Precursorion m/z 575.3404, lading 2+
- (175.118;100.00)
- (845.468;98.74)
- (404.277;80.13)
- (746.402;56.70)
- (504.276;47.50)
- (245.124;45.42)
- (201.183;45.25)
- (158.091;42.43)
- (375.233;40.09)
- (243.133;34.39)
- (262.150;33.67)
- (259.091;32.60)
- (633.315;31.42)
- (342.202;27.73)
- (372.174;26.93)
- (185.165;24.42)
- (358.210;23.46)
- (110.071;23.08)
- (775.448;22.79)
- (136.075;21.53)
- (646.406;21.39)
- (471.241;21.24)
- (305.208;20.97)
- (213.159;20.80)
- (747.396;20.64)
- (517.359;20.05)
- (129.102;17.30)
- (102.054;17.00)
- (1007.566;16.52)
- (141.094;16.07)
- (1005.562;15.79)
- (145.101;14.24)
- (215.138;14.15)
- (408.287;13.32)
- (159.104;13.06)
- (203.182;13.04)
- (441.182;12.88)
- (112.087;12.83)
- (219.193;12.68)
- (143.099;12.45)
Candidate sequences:
* [+304.2054]-LVEEISR, 60%
* [+304.2054]-VLEEISR, 40%
Peak identities (best match):
y1+ 175.118
y2+ 262.150
y3+ 375.233
y4+ 504.276
y5+ 633.315
b2+ 517.359
b3+ 646.406
b4+ 775.448
y1-NH3+ 158.091
y2-NH3+ 245.124
y3-NH3+ 358.210
EEI internal 372.174
VEEI internal 471.241
imm(E) 102.054
imm(R-NH3) 112.087
tag ion 305.208

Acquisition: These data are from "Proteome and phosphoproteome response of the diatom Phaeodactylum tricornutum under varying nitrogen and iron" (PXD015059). Species of origin: Phaeodactylum tricornutum. Sample details: material: cells; fraction: fraction 2. Data were collected on LTQ Orbitrap Velos.